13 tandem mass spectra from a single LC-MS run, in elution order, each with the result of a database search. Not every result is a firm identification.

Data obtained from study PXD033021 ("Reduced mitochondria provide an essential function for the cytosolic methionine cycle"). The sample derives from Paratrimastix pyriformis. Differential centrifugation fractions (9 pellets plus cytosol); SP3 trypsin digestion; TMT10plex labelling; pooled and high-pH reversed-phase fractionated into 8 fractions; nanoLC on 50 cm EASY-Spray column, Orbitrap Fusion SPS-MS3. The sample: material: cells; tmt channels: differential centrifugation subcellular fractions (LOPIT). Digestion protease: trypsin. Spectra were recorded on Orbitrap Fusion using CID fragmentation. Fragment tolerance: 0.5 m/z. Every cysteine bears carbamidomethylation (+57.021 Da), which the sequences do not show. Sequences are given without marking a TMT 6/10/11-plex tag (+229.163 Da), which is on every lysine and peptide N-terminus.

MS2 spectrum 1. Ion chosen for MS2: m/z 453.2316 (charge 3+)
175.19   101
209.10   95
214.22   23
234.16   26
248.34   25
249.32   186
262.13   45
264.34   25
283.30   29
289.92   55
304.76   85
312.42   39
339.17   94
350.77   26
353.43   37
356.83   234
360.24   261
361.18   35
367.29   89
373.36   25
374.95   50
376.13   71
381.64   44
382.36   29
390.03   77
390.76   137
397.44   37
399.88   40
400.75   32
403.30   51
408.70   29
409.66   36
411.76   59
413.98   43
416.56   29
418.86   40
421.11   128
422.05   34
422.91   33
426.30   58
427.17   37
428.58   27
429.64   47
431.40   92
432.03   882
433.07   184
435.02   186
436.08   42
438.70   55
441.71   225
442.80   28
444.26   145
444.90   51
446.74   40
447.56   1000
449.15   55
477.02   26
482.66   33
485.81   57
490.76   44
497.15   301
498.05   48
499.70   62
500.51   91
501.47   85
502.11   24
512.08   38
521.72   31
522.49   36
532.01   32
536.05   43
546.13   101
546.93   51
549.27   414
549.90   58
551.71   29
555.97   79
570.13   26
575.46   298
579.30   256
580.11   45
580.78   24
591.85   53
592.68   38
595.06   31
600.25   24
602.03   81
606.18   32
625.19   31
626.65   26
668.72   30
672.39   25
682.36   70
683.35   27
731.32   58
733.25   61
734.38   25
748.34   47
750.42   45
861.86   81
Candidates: no reliable match

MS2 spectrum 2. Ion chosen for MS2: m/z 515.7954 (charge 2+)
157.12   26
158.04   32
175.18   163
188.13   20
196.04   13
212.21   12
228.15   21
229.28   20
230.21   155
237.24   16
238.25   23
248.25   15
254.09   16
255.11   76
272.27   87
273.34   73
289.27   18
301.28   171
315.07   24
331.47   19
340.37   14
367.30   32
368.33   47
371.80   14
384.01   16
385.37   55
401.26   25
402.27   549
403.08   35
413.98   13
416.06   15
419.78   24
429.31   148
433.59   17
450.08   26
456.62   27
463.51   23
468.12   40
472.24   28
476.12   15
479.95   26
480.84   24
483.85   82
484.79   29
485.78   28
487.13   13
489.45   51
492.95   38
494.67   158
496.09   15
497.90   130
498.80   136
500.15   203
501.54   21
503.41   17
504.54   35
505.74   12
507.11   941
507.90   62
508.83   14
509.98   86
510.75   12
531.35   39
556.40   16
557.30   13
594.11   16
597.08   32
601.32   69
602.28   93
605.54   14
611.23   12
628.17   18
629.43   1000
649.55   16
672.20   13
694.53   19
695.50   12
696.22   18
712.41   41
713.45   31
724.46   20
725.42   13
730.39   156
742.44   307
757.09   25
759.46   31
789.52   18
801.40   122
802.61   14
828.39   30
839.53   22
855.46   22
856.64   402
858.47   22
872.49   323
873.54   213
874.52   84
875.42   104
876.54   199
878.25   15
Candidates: {"AQAELNR": "95%"}
Modified residues: only the fixed ones
Monoisotopic mass: 1029.5770 Da
Precursor error: -0.7 ppm
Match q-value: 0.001
Identified fragments:
629.43	b4
507.11	precursor-18^2
402.27	y3
856.64	b6
742.44	b5
301.28	b1
175.18	y1
730.39	y6
429.31	b2
602.28	y5
712.41	y6-18
531.35	y4
403.08	y3 13C
158.04	y1-17
472.24	a3
157.12	y1-18
401.26	a2
839.53	b6-17

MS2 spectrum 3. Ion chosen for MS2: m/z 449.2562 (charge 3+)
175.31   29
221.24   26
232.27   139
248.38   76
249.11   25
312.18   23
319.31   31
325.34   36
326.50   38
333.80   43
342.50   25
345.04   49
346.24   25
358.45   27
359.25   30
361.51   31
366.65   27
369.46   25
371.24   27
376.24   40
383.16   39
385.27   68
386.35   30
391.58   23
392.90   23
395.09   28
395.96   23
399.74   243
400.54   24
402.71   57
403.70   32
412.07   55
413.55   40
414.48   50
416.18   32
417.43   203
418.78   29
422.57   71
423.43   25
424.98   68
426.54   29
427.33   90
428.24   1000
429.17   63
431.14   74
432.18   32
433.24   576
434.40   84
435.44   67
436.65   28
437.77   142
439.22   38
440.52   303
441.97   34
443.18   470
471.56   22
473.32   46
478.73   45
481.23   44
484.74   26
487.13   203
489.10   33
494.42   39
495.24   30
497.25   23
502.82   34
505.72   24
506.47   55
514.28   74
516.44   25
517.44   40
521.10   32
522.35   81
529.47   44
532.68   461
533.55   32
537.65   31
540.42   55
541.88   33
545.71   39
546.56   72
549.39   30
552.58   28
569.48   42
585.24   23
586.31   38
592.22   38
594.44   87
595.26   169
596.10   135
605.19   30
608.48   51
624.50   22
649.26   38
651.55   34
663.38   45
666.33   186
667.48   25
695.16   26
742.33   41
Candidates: none found

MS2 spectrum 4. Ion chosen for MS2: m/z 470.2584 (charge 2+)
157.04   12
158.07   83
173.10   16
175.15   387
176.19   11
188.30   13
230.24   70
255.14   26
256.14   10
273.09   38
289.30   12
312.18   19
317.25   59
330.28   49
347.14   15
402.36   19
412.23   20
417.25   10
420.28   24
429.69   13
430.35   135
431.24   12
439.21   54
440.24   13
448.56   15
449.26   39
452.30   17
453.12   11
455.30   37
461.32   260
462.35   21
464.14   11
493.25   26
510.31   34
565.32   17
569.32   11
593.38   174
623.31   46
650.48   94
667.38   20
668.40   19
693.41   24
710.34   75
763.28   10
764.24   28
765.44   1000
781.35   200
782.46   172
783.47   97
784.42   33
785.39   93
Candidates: unassigned

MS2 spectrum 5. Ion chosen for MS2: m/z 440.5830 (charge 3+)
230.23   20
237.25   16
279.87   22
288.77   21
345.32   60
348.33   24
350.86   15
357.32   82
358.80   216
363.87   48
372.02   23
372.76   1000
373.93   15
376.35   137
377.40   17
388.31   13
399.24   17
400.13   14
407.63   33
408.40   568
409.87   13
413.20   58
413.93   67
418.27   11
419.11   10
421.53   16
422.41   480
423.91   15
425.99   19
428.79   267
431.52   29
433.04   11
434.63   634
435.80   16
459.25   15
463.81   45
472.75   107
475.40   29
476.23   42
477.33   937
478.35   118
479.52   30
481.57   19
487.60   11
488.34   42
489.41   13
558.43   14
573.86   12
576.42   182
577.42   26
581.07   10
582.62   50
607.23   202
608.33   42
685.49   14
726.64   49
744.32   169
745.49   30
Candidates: {"DFDHVTK": "85%"}
Modified residues: only the fixed ones
Monoisotopic mass: 1318.7287 Da
Precursor error: -1.2 ppm
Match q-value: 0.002
Identified fragments:
372.76	b4^2
477.33	y2
434.63	precursor-18^3
422.41	b5^2
607.23	b3
576.42	y3
744.32	b4
376.35	y1
478.35	y2 13C
472.75	b6^2
357.32	y4^2
345.32	b1
608.33	b3 13C
488.34	y6^2
745.49	b4 13C
577.42	y3 13C
288.77	y3^2
377.40	y1 13C

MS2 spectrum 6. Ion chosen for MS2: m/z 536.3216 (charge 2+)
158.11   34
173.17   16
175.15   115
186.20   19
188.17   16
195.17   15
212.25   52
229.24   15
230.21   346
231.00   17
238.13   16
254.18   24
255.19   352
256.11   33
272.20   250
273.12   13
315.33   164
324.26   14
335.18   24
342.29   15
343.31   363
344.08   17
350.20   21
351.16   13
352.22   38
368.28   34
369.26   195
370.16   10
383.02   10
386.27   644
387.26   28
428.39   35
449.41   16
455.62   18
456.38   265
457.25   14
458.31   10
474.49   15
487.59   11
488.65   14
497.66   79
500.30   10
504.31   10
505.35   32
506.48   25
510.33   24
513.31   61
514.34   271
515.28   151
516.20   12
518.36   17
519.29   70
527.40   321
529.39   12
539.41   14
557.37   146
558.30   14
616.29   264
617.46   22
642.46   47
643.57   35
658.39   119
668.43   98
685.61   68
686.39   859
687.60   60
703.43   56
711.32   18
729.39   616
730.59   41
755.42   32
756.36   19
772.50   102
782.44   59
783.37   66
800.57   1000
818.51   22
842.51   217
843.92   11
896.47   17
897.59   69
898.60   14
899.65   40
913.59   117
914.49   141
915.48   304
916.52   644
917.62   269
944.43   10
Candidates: {"LLTENPR": "95%"}
Modified residues: only the fixed ones
Monoisotopic mass: 1070.6287 Da
Precursor error: -0.0 ppm
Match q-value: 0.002
Identified fragments:
800.57	b5
686.39	b4
386.27	y3
729.39	y6
343.31	b1
255.19	y2-17
527.40	precursor-18^2
456.38	b2
616.29	y5
272.20	y2
369.26	y3-17
315.33	a1
515.28	y4
557.37	b3
175.15	y1
772.50	a5
668.43	b4-18
897.59	b6
783.37	b5-17
782.44	b5-18
730.59	y6 13C
428.39	a2
368.28	y3-18
158.11	y1-17
387.26	y3 13C
254.18	y2-18
617.46	y5 13C
457.25	b2 13C
558.30	b3 13C
898.60	b6 13C
516.20	y4 13C
370.16	y3-17 13C

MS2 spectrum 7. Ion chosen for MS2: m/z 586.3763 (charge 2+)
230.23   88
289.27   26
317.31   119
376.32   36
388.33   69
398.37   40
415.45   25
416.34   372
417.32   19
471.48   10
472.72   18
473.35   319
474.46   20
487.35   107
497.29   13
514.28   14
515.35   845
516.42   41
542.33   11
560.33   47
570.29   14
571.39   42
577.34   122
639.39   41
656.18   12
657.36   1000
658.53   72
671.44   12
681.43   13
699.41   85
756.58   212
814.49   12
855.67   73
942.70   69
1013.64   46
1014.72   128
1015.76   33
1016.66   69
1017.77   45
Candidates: {"EGVALPK": "45%"}
Identified fragments:
657.36	y4
515.35	b3
416.34	b2
473.35	y2
756.58	y5
577.34	precursor-18^2
487.35	a3
699.41	b5
658.53	y4 13C
388.33	a2
516.42	b3 13C
639.39	y4-18
398.37	b2-18
376.32	y1
474.46	y2 13C
417.32	b2 13C
497.29	b3-18
681.43	b5-18

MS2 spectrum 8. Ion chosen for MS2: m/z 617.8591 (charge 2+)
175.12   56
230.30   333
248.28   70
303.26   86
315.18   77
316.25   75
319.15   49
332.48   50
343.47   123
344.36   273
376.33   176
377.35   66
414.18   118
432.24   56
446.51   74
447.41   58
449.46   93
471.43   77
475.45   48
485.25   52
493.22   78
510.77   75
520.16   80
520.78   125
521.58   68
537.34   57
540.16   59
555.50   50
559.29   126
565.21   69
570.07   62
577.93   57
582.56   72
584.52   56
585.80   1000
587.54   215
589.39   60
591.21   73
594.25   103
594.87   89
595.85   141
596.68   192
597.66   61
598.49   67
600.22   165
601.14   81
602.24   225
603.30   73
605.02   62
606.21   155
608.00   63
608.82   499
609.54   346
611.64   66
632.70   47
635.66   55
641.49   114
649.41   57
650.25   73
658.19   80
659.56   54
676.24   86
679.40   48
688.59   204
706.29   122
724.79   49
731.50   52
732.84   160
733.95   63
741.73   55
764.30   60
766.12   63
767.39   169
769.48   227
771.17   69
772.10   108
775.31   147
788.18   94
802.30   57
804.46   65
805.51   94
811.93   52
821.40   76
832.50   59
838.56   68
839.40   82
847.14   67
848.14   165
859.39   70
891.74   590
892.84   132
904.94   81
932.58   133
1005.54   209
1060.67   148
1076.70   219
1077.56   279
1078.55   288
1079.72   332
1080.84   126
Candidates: {"LAGNLAYQR": "95%"}
Modified residues: only the fixed ones
Monoisotopic mass: 1233.7033 Da
Precursor error: +0.3 ppm
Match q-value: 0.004
Identified fragments:
608.82	precursor-18^2
769.48	b6
1060.67	b8
932.58	b7
343.47	b1
414.18	b2
303.26	y2
471.43	b3
821.40	y7
804.46	y7-17
537.34	y4
175.12	y1

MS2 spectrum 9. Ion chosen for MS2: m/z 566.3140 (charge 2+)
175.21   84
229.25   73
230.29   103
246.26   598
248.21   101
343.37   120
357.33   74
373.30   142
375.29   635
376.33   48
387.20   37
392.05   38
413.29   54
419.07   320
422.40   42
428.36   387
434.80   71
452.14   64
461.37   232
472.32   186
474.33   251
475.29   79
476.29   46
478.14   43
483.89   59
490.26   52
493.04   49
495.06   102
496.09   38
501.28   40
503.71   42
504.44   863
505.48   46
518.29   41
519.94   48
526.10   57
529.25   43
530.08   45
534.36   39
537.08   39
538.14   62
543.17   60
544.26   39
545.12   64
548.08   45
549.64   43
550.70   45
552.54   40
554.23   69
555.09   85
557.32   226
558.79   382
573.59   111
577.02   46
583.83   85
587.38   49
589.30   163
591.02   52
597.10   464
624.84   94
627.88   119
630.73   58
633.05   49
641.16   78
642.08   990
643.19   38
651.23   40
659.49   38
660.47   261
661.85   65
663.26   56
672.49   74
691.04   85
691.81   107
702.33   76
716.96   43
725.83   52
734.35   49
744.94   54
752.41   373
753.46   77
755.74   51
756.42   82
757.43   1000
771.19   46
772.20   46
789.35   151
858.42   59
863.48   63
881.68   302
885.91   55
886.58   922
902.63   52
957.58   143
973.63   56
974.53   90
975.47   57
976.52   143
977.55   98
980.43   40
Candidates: {"LEGLDEAR": "95%"}
Modified residues: only the fixed ones
Monoisotopic mass: 1130.6134 Da
Precursor error: +0.0 ppm
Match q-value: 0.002
Identified fragments:
757.43	b5
886.58	b6
375.29	y3
246.26	y2
660.47	y6
557.32	precursor-18^2
472.32	b2
789.35	y7
957.58	b7
343.37	b1
175.21	y1
229.25	y2-17
490.26	y4
376.33	y3 13C

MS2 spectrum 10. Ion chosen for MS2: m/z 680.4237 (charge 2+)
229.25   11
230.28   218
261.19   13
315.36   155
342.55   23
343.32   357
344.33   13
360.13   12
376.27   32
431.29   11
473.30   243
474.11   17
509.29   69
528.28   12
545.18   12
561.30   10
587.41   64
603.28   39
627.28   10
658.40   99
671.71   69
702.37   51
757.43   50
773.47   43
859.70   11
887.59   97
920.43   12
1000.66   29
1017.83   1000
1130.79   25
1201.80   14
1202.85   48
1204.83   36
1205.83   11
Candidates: {"LAFPTPQK": "30%"}
Identified fragments:
1017.83	y7
343.32	b1
315.36	a1
658.40	b4
509.29	y7^2
702.37	y4
376.27	y1
1000.66	y7-17

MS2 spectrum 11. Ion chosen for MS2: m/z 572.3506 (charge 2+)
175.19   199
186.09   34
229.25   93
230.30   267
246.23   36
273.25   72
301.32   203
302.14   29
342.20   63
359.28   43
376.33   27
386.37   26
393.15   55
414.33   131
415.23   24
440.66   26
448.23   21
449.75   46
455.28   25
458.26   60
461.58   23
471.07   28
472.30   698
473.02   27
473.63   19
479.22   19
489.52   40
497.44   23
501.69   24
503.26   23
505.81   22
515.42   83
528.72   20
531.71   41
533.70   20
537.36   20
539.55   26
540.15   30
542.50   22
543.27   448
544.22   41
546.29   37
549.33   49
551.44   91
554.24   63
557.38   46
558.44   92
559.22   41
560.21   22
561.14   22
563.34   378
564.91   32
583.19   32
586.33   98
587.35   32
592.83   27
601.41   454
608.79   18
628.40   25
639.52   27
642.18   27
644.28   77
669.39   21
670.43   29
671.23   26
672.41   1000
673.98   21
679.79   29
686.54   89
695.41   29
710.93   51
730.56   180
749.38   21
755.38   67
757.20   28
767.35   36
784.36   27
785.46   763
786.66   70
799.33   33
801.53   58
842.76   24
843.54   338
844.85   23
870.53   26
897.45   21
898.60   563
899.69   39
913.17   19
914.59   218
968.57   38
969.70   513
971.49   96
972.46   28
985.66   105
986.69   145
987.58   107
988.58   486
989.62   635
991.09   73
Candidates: {"LEAEIAIR": "20%", "LEAEIIAR": "20%", "LEELLAAR": "5%"}
Identified fragments under the best match:
672.41	y6
785.46	b5
472.30	y4 or b2
969.70	b7
601.41	y5
543.27	b3
563.34	precursor-18^2
301.32	y5^2
175.19	y1
515.42	a3
786.66	b5 13C
342.20	y3-17
801.53	y7
359.28	y3
544.22	b3 13C

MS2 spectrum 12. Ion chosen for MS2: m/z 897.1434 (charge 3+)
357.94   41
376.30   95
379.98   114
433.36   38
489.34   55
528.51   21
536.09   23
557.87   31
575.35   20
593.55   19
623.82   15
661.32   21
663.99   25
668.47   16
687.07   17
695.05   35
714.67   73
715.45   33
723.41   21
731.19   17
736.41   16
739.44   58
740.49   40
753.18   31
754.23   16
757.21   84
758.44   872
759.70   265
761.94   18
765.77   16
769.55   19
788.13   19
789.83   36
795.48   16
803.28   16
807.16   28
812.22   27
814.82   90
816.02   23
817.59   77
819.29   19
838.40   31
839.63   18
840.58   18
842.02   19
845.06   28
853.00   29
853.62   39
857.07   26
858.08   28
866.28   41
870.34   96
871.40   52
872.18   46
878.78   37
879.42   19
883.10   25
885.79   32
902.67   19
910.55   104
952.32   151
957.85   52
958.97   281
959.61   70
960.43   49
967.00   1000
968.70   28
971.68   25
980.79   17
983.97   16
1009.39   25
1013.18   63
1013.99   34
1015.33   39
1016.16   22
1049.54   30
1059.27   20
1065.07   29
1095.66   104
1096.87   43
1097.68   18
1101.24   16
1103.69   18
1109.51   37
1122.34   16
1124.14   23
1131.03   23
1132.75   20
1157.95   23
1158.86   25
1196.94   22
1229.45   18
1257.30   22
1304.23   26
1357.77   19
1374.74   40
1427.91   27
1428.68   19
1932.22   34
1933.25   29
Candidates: unknown

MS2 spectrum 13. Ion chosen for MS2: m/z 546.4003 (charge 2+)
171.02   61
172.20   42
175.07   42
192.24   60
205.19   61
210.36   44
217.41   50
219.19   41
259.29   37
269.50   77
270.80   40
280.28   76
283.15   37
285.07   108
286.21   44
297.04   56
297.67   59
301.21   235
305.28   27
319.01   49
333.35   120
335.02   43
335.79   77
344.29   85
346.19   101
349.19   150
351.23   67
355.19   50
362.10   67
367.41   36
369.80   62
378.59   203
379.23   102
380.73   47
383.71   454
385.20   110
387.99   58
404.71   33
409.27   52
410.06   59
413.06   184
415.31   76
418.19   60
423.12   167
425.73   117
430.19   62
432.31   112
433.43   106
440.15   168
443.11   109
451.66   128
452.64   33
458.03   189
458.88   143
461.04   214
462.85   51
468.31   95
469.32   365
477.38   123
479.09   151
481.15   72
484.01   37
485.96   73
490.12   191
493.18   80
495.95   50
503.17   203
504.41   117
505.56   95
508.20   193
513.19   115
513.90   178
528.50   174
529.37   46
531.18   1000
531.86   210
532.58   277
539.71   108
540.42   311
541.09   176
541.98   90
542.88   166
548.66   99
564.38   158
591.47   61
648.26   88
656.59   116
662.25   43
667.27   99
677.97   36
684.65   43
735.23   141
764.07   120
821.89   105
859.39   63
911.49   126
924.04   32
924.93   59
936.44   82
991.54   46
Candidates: none found